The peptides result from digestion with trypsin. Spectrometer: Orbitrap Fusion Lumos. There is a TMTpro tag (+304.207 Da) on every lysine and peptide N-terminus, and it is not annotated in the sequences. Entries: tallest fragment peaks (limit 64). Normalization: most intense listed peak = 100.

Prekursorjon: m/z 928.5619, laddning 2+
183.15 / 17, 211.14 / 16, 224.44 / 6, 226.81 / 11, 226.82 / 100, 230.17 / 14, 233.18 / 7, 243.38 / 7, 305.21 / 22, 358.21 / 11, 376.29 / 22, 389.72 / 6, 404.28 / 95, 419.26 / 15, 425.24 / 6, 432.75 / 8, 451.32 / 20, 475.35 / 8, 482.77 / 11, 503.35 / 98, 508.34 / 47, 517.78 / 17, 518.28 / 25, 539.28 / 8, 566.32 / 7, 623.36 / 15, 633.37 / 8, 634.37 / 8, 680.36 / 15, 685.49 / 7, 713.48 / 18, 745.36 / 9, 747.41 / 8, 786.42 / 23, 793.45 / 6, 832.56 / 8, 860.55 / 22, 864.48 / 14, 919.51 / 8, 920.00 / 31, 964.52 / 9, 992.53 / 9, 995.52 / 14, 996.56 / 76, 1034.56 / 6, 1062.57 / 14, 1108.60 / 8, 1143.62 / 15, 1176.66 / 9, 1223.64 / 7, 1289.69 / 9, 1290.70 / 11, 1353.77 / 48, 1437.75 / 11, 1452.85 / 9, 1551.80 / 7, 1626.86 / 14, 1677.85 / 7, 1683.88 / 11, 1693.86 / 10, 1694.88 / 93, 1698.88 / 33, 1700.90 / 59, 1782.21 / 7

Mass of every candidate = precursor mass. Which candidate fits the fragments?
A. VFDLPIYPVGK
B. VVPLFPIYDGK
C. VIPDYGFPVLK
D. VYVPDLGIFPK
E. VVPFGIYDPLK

B, that is, VVPLFPIYDGK. Totals of matched b and y ions: 4 for A, 12 for B, 3 for C, 3 for D and 5 for E.

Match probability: 99%
Identified fragments: {"cleaved tag": 305.21, "internal-PLF": 358.21, "a_1+": 376.29, "b_1+": 404.28, "y_1+": 451.32, "a_2+": 475.35, "b_2+": 503.35, "y_2+": 508.34, "y_3+": 623.36, "a_4+": 685.49, "b_4+": 713.48, "y_4+": 786.42, "a_5+": 832.56, "b_5+": 860.55, "y_6+": 996.56, "y_7+": 1143.62, "y_9+": 1353.77, "y_10+": 1452.85}